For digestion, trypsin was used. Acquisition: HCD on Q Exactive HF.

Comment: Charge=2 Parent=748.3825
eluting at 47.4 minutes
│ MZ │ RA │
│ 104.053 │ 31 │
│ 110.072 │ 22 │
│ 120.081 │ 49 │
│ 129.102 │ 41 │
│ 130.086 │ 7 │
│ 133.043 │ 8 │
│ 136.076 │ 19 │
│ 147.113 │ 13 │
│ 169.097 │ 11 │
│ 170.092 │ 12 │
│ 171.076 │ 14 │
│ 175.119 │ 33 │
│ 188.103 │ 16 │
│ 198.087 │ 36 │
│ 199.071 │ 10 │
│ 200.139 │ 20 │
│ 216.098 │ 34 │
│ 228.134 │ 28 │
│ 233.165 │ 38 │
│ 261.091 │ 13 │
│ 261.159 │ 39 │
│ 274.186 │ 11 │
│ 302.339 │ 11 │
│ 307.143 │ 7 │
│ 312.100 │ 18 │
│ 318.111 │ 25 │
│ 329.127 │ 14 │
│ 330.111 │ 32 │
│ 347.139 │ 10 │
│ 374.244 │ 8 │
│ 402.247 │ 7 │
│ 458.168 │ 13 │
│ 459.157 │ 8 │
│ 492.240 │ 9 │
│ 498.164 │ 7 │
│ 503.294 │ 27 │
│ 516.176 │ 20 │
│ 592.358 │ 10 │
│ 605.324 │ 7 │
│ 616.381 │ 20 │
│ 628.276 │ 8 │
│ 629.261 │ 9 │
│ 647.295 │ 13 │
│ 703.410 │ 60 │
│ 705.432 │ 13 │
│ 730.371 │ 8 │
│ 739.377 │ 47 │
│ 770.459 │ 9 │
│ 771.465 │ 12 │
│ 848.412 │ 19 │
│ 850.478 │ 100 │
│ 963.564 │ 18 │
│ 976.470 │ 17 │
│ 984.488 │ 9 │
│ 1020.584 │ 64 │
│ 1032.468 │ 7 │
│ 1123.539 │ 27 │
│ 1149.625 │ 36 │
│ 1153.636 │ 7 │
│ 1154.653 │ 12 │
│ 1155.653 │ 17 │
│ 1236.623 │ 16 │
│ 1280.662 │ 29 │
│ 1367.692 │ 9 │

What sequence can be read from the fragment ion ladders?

The precursor sits at m/z 748.3825 with charge 2+, so the neutral mass is 1494.750 Da.

y series (read from the C-terminus; start 19.018, water plus a proton):
y1 175.119: +156.101 = R
y2 274.186: +99.067 = V
y3 402.247: +128.061 = Q
y4 503.294: +101.047 = T
y5 616.381: +113.087 = L/I
y6 703.410: +87.029 = S
y7 850.478: +147.068 = F
y8 963.564: +113.086 = L/I
y9 1020.584: +57.020 = G
y10 1149.625: +129.041 = E
y11 1280.662: +131.037 = M
y12 1367.692: +87.030 = S
Last y -> MH+ (whole peptide): 128.07 = Q

b ladder, starting at 1.007 for a proton, read from the N-terminus:
b2 216.098: +215.091 = tentatively N + T, or Q + S, order unknown
b3 347.139: +131.041 = M

The matched peptide is QSMEGLFSLTQVR, calculated mass 1494.750 Da. The masses do not tell L from I, so that choice is not read from the ladders.

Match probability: 0.99
Fragment assignments: 850.478 = y7, 1020.584 = y9, 703.410 = y6, 120.081 = immonium F, 739.377 = p-H2O 2+, 261.159 = LF internal, 233.165 = LF-CO internal, 1149.625 = y10, 198.087 = b2-H2O, 216.098 = b2, 175.119 = y1, 330.111 = b3-NH3, 104.053 = immonium M, 1280.662 = y11, 228.134 = QV internal, 503.294 = y4, 318.111 = MEG internal, 200.139 = QV-CO internal, 516.176 = b5-NH3, 616.381 = y5, 963.564 = y8, 188.103 = a2, 329.127 = b3-H2O, 261.091 = ME internal, 458.168 = b4-H2O, 274.186 = y2, 347.139 = b3, 199.071 = b2-NH3, 1367.692 = y12, 629.261 = b6-NH3, 628.276 = b6-H2O, 459.157 = b4-NH3, 402.247 = y3